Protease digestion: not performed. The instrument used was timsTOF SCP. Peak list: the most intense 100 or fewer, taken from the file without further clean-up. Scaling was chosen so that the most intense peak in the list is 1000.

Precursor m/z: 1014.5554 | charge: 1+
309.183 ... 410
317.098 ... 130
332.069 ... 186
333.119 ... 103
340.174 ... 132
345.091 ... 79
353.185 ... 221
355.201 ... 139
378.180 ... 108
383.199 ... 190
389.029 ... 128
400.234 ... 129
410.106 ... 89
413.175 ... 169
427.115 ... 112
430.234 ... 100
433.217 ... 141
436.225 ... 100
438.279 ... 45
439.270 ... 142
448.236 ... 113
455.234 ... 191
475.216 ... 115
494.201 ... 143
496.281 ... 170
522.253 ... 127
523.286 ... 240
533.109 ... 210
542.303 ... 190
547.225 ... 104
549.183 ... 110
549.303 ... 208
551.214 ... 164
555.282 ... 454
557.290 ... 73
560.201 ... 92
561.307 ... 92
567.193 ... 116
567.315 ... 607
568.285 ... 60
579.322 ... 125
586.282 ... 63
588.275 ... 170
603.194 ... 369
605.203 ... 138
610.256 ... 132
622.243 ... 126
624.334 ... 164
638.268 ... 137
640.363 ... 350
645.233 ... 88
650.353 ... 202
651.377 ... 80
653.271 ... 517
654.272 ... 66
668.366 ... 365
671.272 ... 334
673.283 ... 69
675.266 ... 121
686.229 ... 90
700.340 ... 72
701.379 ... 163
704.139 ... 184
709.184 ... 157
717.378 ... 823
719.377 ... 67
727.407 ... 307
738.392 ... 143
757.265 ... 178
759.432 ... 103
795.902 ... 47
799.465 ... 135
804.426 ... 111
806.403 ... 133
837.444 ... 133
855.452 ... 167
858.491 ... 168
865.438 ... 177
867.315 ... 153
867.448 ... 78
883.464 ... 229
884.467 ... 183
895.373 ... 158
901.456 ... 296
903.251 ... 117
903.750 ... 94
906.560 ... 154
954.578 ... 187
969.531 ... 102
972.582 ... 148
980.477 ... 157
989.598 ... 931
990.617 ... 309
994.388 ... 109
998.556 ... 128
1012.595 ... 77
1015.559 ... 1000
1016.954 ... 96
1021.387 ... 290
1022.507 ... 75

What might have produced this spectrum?
LPSPTATSQL (very high)

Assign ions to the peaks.
430.234 → y4-H2O
448.236 → y4
496.281 → b5
549.303 → b6-H2O
567.315 → b6
640.363 → a7
650.353 → b7-H2O
668.366 → b7
700.340 → y7-NH3
717.378 → y7
804.426 → y8
855.452 → a9
865.438 → b9-H2O
883.464 → b9
884.467 → b9 13C
901.456 → y9

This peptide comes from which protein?
Heterogeneous nuclear ribonucleoprotein K (HNRNPK, P61978), residues 114 to 123.

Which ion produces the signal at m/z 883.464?
m/z 883.464 is identified as b9, representing the first 9 residues (LPSPTATSQ), charge 1+.

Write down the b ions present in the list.
b5, b6, b7 and b9.